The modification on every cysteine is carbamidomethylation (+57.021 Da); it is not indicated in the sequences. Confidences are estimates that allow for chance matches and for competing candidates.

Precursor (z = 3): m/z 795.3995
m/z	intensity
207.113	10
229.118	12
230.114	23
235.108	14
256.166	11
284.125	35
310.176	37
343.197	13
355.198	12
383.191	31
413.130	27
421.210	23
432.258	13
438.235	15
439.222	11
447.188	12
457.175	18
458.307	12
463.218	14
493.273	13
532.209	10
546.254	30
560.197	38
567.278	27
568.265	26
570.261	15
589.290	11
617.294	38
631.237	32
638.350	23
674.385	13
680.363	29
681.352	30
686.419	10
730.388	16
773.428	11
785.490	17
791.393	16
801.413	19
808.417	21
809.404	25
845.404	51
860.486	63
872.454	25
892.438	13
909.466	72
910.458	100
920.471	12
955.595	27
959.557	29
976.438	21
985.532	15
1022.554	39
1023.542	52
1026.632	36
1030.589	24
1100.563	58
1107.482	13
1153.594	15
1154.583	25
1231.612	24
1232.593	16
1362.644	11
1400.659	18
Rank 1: VGVPADVYAIDMMITQIEQYK
Confidence: very high
Other contenders: -
Chemical formula: C107H170N24O33S2; Intensity explained: 42%; Bond coverage: 14 of 20; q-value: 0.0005; Order taken from the database: V1-V3, P4-V7, Y20-K21
Peaks accounted for: 310.176 y2; 438.235 y3; 567.278 y4; 680.363 y5; 808.417 y6; 909.466 y7; 1022.554 y8; 1153.594 y9; 256.166 b3; 638.350 b7; 801.413 b8; 872.454 b9; 985.532 b10; 1100.563 b11; 1231.612 b12; 1362.644 b13; 421.210 y3-NH3; 791.393 y6-NH3; 892.438 y7-NH3; 284.125 PAD internal; 343.197 ITQ internal; 383.191 VPAD internal; 463.218 YAID internal; 546.254 PADVY internal; 617.294 PADVYA internal

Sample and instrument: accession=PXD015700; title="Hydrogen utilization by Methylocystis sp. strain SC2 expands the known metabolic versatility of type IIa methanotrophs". The specimen is from Methylocystis hydrogenophila. Sample conditions: strain: SC2; material: cells. The protease used was trypsin. Acquisition was done on Q Exactive.